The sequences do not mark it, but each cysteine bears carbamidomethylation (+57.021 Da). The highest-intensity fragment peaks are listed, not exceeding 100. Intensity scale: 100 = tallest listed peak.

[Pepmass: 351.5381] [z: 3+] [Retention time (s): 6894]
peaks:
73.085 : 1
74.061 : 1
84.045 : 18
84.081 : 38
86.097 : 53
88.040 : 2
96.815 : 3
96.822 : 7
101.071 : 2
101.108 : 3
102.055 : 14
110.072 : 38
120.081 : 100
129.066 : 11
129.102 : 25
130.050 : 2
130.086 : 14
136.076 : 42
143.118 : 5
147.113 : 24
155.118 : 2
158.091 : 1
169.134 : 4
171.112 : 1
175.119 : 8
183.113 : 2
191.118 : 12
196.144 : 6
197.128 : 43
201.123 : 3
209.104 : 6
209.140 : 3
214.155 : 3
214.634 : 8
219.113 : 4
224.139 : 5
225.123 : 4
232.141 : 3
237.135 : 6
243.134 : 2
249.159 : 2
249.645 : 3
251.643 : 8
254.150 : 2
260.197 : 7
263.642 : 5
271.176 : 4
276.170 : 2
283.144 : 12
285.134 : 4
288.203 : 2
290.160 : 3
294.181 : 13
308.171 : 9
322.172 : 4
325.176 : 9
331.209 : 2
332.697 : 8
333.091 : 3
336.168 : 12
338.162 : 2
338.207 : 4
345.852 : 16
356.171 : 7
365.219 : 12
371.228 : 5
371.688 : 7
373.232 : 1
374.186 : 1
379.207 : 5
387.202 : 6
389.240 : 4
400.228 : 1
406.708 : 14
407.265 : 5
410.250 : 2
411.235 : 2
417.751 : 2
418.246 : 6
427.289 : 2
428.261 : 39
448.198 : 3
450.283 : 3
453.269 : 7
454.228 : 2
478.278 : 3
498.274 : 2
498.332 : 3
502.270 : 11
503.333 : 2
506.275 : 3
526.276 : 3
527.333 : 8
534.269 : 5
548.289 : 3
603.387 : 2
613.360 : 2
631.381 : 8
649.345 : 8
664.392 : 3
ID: FAGIHVPVGR
How sure: 99%
Chemical formula: C49H77N15O11 | Bond coverage: 9 of 9 | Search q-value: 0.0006 | Precursor neutral mass: 1051.592 Da | Order taken from the database: none
Peak labels: 175.119 is y1, 232.141 is y2, 331.209 is y3, 428.261 is y4, 214.634 is y4(2+), 527.333 is y5, 664.392 is y6, 332.697 is y6(2+), 389.240 is y7(2+), 417.751 is y8(2+), 453.269 is y9(2+), 219.113 is b2, 526.276 is b5, 263.642 is b5(2+), 411.235 is b8(2+), 158.091 is y1-NH3, 410.250 is y4-H2O, 191.118 is a2, 254.150 is int(PVG), 308.171 is int(GIH), 379.207 is int(AGIH), 86.097 is immonium L/I, 110.072 is immonium H, 120.081 is immonium F

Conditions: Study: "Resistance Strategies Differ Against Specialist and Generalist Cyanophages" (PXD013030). Recorded for this sample: organism: Synechococcus; treatment: uninfected. Proteolysis was carried out with trypsin. Peptides were fragmented with HCD and the spectra were recorded on Q Exactive.